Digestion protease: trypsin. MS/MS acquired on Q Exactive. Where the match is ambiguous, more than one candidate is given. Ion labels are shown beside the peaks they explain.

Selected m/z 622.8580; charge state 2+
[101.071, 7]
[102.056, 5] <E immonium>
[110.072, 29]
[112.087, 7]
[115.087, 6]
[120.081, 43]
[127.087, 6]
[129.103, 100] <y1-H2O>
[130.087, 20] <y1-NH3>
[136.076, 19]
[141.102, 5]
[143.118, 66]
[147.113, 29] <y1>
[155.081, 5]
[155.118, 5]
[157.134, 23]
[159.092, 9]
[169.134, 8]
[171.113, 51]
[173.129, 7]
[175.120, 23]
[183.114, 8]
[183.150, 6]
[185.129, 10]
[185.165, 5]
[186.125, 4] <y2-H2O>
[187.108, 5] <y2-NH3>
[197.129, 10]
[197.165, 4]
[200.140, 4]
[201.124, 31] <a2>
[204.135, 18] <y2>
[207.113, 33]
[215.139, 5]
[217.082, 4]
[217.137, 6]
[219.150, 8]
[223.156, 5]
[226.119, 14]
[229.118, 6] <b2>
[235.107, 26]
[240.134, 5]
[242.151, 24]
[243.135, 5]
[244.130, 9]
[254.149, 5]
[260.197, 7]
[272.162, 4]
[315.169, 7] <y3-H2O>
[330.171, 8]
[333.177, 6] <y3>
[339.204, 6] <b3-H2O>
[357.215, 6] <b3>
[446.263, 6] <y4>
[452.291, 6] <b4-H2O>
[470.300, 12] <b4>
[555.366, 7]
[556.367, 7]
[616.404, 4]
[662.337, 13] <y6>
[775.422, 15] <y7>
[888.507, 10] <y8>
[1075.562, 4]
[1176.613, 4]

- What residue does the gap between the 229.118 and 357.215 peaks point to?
  The step is 128.097; lysine (K) has residue mass 128.095 and matches it.

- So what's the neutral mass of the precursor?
  Applying (m/z − 1.00728) × 2 yields 1243.701 Da.

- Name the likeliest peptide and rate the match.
  LDKLISELEGK (99%)

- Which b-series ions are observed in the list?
  b2, b3 and b4.